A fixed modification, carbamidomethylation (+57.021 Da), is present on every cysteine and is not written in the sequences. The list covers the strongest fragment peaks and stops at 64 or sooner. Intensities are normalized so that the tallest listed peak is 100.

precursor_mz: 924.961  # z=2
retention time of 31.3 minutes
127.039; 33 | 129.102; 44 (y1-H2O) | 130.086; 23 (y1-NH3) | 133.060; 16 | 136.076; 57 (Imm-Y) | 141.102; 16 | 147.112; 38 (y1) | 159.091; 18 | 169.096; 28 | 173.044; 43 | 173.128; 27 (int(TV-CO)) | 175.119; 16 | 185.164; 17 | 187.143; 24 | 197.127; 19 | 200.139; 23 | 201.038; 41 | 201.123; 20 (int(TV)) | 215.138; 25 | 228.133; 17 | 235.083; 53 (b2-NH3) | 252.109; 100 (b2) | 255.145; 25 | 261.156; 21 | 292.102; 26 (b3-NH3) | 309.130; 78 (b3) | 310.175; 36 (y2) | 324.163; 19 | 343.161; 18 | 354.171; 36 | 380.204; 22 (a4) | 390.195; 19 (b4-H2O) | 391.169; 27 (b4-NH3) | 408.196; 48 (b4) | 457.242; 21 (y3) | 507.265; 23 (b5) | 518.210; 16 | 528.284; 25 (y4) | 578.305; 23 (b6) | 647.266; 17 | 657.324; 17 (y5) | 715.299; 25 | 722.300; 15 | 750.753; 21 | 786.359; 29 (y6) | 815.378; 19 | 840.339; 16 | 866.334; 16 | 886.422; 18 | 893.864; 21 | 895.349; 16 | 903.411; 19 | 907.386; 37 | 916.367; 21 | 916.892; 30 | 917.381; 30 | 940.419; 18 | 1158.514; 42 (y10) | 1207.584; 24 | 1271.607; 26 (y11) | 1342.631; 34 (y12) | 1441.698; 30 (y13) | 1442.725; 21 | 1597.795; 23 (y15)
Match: NHGVVALGDTVEEAFYK
Posterior probability: 99%
Molecular formula: C83H125N21O27
Calculated mass: 1847.9054 Da
Intensity explained: 52%
Neutral mass: 1847.907 Da
Order taken from the database: N1-H2, G8-V11

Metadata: Digestion enzyme: trypsin. Instrument = Q Exactive HF; fragmentation = HCD.